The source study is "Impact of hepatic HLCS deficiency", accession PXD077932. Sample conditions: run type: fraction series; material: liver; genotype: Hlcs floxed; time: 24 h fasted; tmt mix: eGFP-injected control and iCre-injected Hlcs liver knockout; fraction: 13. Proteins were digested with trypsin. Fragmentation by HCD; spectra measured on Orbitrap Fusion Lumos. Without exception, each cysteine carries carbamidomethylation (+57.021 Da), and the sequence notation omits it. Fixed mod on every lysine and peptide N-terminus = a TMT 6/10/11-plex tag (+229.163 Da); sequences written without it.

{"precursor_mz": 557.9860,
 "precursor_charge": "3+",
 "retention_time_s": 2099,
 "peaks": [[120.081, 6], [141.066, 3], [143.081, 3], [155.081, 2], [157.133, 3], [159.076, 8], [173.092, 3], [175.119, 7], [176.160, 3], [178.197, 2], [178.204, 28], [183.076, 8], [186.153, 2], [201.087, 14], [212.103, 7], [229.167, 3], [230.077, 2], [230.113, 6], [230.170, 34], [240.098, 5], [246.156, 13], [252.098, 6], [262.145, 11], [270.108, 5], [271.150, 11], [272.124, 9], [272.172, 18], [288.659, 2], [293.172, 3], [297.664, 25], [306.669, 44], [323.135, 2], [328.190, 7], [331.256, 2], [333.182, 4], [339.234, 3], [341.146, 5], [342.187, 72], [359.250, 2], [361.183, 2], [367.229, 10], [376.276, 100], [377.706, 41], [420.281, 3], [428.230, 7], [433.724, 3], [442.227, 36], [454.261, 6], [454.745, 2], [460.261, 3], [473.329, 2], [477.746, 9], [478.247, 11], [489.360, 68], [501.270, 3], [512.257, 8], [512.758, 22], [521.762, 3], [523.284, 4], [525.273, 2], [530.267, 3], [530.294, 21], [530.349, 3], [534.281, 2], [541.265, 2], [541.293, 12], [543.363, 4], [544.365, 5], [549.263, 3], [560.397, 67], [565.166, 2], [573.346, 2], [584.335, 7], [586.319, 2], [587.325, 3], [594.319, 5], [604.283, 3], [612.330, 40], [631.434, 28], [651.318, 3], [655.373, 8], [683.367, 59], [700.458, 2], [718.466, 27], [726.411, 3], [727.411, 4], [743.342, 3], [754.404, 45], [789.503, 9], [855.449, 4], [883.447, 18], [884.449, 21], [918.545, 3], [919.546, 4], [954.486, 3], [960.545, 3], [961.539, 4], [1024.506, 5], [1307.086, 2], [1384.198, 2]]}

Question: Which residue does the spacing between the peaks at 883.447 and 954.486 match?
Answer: That is a gap of 71.039, so it matches alanine (A) (residue mass 71.037).

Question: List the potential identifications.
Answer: {"HSSAAAEASAALK": "99%"}

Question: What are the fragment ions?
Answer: {"int SA-H2O": 141.07, "int AA": 143.08, "int SA": 159.08, "int AE-CO": 173.09, "int AE-H2O": 183.08, "int AE": 201.09, "int SAA-H2O": 212.10, "int SAA": 230.11, "intact tag": 230.17, "b3-H2O^2": 262.15, "b3^2": 271.15, "int AAE": 272.12, "b4-H2O^2": 297.66, "b4^2": 306.67, "b5-H2O^2": 333.18, "a1": 339.23, "b5^2": 342.19, "y1-NH3": 359.25, "b1": 367.23, "y1": 376.28, "b6^2": 377.71, "b7^2": 442.23, "b2": 454.26, "b8^2": 477.75, "b8^2 M+1": 478.25, "y2": 489.36, "b9-H2O^2": 512.26, "b3-H2O": 523.28, "b3": 541.29, "y3": 560.40, "a4": 584.34, "b4-H2O": 594.32, "b4": 612.33, "y4": 631.43, "a5": 655.37, "b5": 683.37, "y5-H2O": 700.46, "y5": 718.47, "a6": 726.41, "b6": 754.40, "y6": 789.50, "a7": 855.45, "b7": 883.45, "y7": 918.55, "b8": 954.49}

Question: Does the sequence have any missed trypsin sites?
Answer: None.

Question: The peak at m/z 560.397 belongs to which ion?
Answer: At m/z 560.397 the ion is y3, which denotes the last 3 residues (ALK), charge 1+.

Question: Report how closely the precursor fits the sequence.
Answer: With a calculated m/z of 557.9859, the error comes to +0.3 ppm.